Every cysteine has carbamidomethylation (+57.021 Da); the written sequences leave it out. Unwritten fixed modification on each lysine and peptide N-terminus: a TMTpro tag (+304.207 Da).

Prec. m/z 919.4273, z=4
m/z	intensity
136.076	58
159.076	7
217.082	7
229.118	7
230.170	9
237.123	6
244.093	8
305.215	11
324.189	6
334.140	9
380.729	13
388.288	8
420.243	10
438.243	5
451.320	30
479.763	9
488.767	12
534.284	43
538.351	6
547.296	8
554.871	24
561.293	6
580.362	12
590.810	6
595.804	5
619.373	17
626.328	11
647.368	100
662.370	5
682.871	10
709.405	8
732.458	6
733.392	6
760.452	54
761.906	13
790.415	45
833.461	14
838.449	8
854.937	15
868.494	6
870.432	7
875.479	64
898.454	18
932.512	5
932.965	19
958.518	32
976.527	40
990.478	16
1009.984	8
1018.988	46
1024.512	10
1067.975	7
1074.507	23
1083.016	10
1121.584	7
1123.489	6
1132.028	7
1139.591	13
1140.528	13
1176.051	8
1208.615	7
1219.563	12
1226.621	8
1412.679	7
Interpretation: DNLLDTYSADQGDS[+79.9663]SEGGTLARGEEEEK 90% or DNLLDTYSADQGDSS[+79.9663]EGGTLARGEEEEK 10%
Modifications: phosphorylation on S14; Elemental formula: C136[13C]14H239N36[15N]4O64P; Mass error: +1.0 ppm; Matched intensity: 80%; Cleavages seen: 23 of 27; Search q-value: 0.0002; Protein match: Sulfhydryl oxidase 2 (QSOX2, Q6ZRP7); Residues: 565-592; Neutral mass: 3673.680 Da
Ions assigned, assuming the first:
mz,ion
136.076,immonium Y
159.076,internal-SA
217.082,internal-DT
229.118,internal-LD
244.093,internal-DQ
305.215,intact tag
420.243,b1
451.320,y1
534.284,b2
580.362,y2
590.810,y7++
619.373,a3
626.328,y8++
647.368,b3
682.871,y9++
709.405,y3
732.458,a4
733.392,y10++
760.452,b4
761.906,y11++
790.415,y12++
838.449,y4
854.937,y13++
875.479,b5
898.454,y14++
932.965,y15-H3PO4++
958.518,b6-H2O
976.527,b6
990.478,y16-H3PO4++
1018.988,y17-H3PO4++
1024.512,y6
1067.975,y17++
1083.016,y18-H3PO4++
1121.584,b7-H2O
1123.489,y18-NH3++
1139.591,b7
1140.528,y19-H3PO4++
1176.051,y20-H3PO4++
1208.615,b8-H2O
1219.563,y21-H3PO4++
1226.621,b8
1412.679,b10

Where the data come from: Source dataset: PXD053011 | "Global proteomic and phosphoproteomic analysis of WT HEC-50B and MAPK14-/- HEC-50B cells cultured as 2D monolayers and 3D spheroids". The analysed material came from Homo sapiens. Conditions of this sample: strain: HEC-50B; material: cells; time: 12 days culture; extract: phosphopeptides (Fe-NTA enrichment); mixed conditions: wild type and MAPK14 knockout, 2D monolayer and 3D spheroid; fraction: 4. Protease: trypsin. Spectra were acquired by HCD fragmentation; the instrument was Orbitrap Exploris 480.